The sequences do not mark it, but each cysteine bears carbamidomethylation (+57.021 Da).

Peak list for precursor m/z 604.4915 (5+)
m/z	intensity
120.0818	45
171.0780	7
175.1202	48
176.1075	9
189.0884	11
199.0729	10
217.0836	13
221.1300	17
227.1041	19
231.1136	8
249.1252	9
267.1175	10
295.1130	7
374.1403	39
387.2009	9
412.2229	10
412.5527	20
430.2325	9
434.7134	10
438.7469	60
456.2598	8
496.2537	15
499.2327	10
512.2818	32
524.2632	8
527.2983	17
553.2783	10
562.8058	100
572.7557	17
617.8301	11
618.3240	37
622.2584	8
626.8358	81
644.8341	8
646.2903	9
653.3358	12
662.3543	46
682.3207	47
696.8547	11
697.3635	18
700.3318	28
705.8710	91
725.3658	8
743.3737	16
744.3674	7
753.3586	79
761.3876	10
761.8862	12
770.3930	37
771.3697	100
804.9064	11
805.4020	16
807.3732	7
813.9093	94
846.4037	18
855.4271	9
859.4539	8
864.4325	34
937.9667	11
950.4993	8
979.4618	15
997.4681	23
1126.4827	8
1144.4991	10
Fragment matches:
ion	m/z
y(1)	175.1202
y(3)	387.2009
y(4)	524.2632
y(7)^2	438.7469
y(8)^2	512.2818
y(9)^2	562.8058
y(10)^2	626.8358
y(11)^2	662.3543
y(12)^2	705.8710
y(13)^2	770.3930
y(14)^2	813.9093
y(15)^2	864.4325
y(16)^2	937.9667
b(6)	700.3318
b(7)	771.3697
b(8)^2	434.7134
b(9)	997.4681
b(9)^2	499.2327
b(10)	1144.4991
b(10)^2	572.7557
b(11)^2	646.2903
y(7)-NH3	859.4539
y(7)-NH3^2	430.2325
y(10)-H2O^2	617.8301
y(10)-NH3^2	618.3240
y(12)-NH3^2	697.3635
y(13)-H2O^2	761.3876
y(13)-NH3^2	761.8862
y(14)-H2O^2	804.9064
y(14)-NH3^2	805.4020
y(15)-H2O^2	855.4271
b(4)-H2O	496.2537
b(4)-NH3^2	249.1252
b(5)-H2O	553.2783
b(6)-H2O	682.3207
b(7)-H2O	753.3586
b(9)-H2O	979.4618
b(10)-H2O	1126.4827
a(2)	217.0836
a(7)	743.3737
int(TS-H2O)	171.0780
int(TS)	189.0884
int(PE)	227.1041
int(M[+15.9949]F-CO)	267.1175
int(M[+15.9949]F)	295.1130
int(PEM[+15.9949])	374.1403
int(LRGE)	456.2598
int(PEM[+15.9949]FT)	622.2584
Imm-F	120.0818
Possible peptides:
#1 EDLRGEAPEM[+15.9949]FTSESAQTFPVRHPDR (prob. 0.99)
PTMs: oxidation on M10 | Chemical formula: C128H196N38O45S | Monoisotopic mass: 3017.3937 Da | Intensity explained: 89% | Bonds covered: 17 of 25 | Protein's organism: Homo sapiens | Measured neutral mass: 3017.421 Da | Residues whose order the peaks leave open: E1-E6, P20-R22, P24-D25

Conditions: Sample origin: Homo sapiens. The enzyme used for digestion was trypsin. Fragmented using HCD.